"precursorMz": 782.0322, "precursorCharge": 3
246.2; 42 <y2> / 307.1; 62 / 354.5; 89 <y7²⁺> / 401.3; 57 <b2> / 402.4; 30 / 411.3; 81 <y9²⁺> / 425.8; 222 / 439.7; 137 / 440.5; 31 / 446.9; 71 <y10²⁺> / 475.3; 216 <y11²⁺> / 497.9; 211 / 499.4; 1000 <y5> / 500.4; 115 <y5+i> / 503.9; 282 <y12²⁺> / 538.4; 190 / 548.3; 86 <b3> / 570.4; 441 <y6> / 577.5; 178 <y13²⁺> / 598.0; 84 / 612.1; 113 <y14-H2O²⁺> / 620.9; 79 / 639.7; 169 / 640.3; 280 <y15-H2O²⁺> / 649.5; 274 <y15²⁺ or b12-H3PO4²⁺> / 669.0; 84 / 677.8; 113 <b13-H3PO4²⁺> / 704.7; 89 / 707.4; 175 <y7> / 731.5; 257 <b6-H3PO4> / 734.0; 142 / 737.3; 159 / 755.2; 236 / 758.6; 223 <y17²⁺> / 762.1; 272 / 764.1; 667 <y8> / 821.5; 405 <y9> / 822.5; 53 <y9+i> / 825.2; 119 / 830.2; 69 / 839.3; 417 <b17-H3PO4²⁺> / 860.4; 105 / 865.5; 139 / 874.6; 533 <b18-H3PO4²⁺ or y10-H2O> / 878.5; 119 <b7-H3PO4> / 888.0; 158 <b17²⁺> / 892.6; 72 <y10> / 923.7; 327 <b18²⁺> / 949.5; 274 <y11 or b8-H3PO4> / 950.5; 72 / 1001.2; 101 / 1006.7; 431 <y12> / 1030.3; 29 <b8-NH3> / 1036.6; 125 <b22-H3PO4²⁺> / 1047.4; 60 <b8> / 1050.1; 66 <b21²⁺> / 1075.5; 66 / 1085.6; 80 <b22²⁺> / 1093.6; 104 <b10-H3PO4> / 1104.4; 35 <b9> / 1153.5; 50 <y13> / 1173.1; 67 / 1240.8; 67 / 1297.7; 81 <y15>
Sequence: [TMT6plex]-GNFGGS[Phospho]FAGSFGGAGGHAPGVAR, 0.98
PTMs: a TMT 6/10/11-plex tag on the N-terminus and phosphorylation on S6
Theoretical neutral mass: 2343.0749 Da
Explained intensity: 73%
Bond coverage: 16 of 22
Organism: Homo sapiens
Order not fixed by the main ion series: G1-N2, G4-S6, F7-A8, P19-V21

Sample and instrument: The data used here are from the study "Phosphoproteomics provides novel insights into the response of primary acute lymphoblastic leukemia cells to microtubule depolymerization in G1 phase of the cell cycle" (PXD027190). Taxon: Homo sapiens. RIPA lysis, FASP trypsin/LysC digestion, TMT10-plex labelling, TiO2 and Fe-NTA phosphopeptide enrichment, basic pH RP fractionation into 18 super-fractions, nanoLC C18, Orbitrap Fusion Lumos SPS-MS3. Sample details: strain: ALL-5 primary acute lymphoblastic leukemia cells; material: cells (G1 phase, elutriated); health: acute lymphoblastic leukemia; medium: Iscove's Modified Dulbecco's Medium with supplements; extract: phosphopeptide enriched (TiO2 and Fe-NTA). The proteins underwent trypsin digestion. For these measurements the instrument was Orbitrap Fusion Lumos. Fragment tolerance: 0.5 m/z.